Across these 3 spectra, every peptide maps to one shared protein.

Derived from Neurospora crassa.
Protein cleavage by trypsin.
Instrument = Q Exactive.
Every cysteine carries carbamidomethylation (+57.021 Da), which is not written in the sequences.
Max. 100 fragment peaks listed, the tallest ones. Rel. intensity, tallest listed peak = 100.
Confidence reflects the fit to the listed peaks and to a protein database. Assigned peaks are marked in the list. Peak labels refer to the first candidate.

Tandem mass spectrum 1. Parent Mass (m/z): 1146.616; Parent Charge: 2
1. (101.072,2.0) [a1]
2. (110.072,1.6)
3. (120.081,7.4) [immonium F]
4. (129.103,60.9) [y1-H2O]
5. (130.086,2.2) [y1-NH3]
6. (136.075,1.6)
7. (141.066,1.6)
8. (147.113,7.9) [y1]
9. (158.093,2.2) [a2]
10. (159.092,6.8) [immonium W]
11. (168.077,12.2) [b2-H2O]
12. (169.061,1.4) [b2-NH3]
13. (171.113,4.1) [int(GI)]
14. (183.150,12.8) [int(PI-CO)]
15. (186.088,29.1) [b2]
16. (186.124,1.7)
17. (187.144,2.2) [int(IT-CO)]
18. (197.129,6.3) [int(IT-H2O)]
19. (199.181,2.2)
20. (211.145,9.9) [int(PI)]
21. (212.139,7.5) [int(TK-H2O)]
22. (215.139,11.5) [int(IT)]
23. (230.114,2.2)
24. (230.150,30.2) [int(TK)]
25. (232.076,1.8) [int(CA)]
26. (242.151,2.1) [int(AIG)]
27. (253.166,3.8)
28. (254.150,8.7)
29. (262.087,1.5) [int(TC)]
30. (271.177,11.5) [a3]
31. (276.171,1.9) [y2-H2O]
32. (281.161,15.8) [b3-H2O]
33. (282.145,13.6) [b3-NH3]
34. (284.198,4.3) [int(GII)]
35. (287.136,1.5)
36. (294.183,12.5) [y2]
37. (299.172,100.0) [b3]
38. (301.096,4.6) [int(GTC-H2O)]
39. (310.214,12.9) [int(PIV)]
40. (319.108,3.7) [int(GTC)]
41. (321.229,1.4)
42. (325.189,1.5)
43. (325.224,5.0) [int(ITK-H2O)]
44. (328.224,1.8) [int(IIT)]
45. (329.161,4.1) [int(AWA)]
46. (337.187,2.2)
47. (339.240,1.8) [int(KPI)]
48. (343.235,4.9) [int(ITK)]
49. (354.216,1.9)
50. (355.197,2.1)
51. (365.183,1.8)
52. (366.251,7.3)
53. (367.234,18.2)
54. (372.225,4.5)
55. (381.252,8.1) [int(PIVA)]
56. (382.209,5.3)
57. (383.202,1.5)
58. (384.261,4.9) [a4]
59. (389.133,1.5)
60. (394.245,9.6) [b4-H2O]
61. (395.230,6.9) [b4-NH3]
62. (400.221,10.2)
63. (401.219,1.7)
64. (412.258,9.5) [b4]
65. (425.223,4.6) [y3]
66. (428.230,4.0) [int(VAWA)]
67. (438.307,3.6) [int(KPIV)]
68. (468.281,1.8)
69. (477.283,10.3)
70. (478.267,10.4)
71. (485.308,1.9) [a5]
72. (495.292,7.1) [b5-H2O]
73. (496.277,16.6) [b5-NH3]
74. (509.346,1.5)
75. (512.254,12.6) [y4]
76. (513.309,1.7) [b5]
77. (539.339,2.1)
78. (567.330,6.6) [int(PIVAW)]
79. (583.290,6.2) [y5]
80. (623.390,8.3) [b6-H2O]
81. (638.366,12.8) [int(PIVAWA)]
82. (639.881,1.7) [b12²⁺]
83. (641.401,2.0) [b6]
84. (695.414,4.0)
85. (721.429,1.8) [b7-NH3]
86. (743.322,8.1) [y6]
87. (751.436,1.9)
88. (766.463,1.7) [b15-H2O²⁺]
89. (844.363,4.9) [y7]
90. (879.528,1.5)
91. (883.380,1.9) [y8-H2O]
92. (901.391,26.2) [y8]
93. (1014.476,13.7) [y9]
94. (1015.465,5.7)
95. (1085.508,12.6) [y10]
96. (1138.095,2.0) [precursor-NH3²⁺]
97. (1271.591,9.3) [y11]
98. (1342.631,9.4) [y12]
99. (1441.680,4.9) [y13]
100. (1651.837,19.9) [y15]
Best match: QGIITKPIVAWAIGTCASMFK
Estimated confidence: firm, 99%

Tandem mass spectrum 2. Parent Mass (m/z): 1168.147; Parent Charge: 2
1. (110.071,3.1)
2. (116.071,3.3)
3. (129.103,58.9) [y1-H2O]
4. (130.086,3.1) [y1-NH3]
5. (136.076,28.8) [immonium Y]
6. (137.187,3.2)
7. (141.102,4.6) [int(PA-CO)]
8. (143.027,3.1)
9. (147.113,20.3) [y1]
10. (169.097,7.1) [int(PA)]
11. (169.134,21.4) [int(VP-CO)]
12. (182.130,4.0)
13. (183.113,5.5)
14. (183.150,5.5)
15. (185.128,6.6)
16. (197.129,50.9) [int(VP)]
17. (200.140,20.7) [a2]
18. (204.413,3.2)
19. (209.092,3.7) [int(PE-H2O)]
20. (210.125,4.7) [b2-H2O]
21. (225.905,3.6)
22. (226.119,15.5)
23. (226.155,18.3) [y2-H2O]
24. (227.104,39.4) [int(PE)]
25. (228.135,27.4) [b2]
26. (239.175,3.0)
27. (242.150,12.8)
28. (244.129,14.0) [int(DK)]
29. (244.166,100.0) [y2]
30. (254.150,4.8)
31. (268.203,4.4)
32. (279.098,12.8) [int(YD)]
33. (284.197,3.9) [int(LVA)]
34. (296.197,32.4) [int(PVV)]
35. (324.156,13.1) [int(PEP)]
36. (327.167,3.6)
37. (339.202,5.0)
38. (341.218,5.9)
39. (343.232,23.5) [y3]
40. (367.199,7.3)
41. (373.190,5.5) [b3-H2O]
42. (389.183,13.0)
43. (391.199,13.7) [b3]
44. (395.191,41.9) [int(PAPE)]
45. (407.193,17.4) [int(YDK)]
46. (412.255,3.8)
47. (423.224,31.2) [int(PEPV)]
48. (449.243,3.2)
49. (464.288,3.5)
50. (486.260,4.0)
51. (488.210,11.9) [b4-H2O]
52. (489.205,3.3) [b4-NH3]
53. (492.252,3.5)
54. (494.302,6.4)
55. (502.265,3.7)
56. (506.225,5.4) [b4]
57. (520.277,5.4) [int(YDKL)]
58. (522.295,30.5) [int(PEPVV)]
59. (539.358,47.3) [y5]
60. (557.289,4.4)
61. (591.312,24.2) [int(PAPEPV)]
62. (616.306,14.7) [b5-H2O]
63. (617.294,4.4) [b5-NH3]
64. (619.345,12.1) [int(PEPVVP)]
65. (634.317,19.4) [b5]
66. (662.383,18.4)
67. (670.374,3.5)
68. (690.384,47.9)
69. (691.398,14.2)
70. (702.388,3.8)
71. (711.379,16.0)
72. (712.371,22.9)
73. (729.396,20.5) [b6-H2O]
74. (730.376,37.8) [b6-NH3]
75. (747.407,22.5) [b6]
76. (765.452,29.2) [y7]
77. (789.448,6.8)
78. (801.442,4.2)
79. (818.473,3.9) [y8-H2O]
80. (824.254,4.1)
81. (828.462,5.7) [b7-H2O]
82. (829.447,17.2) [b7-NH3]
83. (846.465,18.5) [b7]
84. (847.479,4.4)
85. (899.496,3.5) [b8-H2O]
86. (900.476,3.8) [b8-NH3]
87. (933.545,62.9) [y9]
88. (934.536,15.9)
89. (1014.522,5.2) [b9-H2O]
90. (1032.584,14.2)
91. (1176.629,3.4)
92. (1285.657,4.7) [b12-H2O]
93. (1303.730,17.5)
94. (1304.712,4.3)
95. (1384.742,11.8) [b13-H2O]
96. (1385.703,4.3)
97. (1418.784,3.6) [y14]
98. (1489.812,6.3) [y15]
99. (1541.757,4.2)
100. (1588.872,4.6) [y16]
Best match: QVYDKLVADGTIVPAPEPVVPK
Estimated confidence: firm, 99%

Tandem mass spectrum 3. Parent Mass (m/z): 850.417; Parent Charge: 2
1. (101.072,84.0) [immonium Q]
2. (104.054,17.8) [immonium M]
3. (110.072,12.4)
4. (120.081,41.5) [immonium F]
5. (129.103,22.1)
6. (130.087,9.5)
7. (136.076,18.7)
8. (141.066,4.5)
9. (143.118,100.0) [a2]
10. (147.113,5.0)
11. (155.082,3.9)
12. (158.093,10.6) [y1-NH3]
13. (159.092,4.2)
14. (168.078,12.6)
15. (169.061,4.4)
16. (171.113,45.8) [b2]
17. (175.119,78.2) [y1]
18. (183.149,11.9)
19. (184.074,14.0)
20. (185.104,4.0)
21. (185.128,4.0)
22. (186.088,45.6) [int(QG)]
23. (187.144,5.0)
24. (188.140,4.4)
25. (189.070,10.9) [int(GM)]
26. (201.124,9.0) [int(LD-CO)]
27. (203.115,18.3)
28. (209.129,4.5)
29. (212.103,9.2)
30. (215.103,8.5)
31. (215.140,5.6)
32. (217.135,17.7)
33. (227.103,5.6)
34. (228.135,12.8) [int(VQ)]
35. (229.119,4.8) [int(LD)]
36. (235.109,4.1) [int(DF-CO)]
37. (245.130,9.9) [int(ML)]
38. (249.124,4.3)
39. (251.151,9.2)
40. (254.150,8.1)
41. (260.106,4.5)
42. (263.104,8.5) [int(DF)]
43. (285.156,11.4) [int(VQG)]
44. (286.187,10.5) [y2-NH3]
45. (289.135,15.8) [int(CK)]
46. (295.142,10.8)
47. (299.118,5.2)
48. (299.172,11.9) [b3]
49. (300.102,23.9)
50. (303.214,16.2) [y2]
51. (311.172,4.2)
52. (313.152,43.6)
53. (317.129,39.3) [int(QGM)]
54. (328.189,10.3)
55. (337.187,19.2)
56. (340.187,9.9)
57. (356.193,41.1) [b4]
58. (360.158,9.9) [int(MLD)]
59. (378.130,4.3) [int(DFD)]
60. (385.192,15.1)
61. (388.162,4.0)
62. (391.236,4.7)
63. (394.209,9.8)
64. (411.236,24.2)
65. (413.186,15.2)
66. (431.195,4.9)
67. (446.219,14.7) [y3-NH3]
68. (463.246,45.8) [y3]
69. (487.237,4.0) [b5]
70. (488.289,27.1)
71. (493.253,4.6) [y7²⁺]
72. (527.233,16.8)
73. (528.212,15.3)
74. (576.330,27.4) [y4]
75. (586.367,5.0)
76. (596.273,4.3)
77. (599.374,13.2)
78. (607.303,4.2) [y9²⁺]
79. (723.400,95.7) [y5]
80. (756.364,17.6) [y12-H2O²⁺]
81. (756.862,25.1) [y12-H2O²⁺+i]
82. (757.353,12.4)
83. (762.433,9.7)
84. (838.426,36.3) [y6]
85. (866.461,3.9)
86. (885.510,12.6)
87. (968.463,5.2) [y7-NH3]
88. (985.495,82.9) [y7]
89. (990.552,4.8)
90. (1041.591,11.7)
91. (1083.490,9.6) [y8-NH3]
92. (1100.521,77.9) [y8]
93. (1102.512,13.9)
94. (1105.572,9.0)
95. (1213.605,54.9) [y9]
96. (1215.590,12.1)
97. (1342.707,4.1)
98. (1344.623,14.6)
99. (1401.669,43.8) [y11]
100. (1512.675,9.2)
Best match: AVQGMLDFDFICKR
Estimated confidence: firm, 99%

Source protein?
Probable ATP-citrate synthase subunit 1 (B14D6.310, Q8X097).

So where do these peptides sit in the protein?
AVQGMLDFDFICKR (64-77), QGIITKPIVAWAIGTCASMFK (289-309), QVYDKLVADGTIVPAPEPVVPK (355-376).

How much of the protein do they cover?
Residue count: 57 covered of 670 total (9%).